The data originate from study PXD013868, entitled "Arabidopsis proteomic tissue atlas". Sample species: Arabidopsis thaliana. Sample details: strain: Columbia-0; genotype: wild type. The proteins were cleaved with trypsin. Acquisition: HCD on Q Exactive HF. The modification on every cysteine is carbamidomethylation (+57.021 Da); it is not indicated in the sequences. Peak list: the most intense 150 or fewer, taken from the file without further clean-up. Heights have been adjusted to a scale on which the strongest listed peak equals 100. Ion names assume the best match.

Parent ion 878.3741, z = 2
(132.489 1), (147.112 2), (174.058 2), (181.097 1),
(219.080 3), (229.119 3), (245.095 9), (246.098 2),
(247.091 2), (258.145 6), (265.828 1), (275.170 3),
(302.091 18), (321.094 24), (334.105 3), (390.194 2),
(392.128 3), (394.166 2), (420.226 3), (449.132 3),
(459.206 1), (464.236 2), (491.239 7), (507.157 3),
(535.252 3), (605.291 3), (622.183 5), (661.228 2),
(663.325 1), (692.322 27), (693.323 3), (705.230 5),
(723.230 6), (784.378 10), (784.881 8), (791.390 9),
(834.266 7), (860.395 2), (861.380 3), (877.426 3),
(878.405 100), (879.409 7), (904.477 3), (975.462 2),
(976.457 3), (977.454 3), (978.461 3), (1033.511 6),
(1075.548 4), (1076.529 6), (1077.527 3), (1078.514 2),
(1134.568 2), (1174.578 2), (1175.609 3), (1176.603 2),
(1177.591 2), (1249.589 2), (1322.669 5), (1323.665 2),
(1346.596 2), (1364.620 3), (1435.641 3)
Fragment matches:
y6: 692.322
b2: 321.094
y7: 791.390
b7-H2O: 834.266
y4: 491.239
b6: 723.230
y2-NH3: 258.145
y9: 1033.511
b5: 622.183
b6-H2O: 705.230
y2: 275.170
int(M(ox)A): 219.080
int(M(ox)AD): 334.105
y8: 904.477
y13: 1435.641
y5: 605.291
int(M(ox)ADD): 449.132
b3: 392.128
b4: 507.157
y6 iso1: 693.323
y12: 1364.620
y11: 1249.589
y1: 147.112
b1: 174.058
y3: 390.194
y10: 1134.568
y12-H2O: 1346.596
int(DTEL): 459.206
Proposed peptide: (ac)-MM(ox)ADDTELVSNTDQK [0.90] / (ac)-M(ox)MADDTELVSNTDQK [0.05]
The peaks do not settle the modification site.
Calculated mass: 1754.7339 Da
Precursor neutral mass: 1754.734 Da